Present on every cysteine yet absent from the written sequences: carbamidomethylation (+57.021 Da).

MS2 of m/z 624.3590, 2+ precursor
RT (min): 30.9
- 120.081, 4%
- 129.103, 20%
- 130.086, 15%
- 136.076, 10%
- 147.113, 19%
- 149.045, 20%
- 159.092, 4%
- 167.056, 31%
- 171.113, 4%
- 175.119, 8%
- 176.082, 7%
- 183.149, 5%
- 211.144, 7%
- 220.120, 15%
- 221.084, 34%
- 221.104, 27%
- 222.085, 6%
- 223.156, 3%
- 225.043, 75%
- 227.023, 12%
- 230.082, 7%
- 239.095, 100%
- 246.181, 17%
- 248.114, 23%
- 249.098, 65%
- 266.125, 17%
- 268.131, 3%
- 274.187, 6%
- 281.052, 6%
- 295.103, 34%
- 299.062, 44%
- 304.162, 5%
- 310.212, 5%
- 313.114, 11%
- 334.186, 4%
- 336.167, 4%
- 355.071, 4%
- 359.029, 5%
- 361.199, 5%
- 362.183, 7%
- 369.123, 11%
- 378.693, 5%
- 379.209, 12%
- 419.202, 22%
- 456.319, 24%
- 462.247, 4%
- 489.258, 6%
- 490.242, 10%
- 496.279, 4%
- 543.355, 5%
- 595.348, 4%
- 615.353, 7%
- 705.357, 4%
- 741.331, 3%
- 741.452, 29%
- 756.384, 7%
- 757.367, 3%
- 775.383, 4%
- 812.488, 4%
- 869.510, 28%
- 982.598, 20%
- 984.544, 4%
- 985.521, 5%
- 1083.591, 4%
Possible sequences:
  QHIGAPTSPIVK - very high
Theoretical neutral mass: 1246.7034 Da
Bonds covered: 8 of 11
Order taken from the database: Q1-H2, P6-T7, P9-I10
Explained peaks: 129.103 y(1)-H2O+, 130.086 y(1)-NH3+, 147.113 y(1)+, 246.181 y(2)+, 248.114 b(2)-H2O+, 249.098 b(2)-NH3+, 266.125 b(2)+, 310.212 internal PIV, 361.199 b(3)-H2O+, 362.183 b(3)-NH3+, 379.209 b(3)+, 419.202 b(4)-NH3+, 456.319 y(4)+, 489.258 b(5)-H2O+, 490.242 b(5)-NH3+, 496.279 internal PTSPI, 543.355 y(5)+, 595.348 internal PTSPIV, 615.353 p-H2O++, 741.452 y(7)+, 812.488 y(8)+, 869.510 y(9)+, 982.598 y(10)+, 1083.591 b(11)-H2O+

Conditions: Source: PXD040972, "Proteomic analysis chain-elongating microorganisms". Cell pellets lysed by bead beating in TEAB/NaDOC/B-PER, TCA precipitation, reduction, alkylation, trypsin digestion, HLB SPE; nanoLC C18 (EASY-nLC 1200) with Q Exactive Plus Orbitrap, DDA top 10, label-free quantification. Experimental condition: organism: Clostridium kluyveri-dominated enrichment culture; material: cell pellet; medium: mineral medium. Protein cleavage by trypsin. Fragmentation by HCD.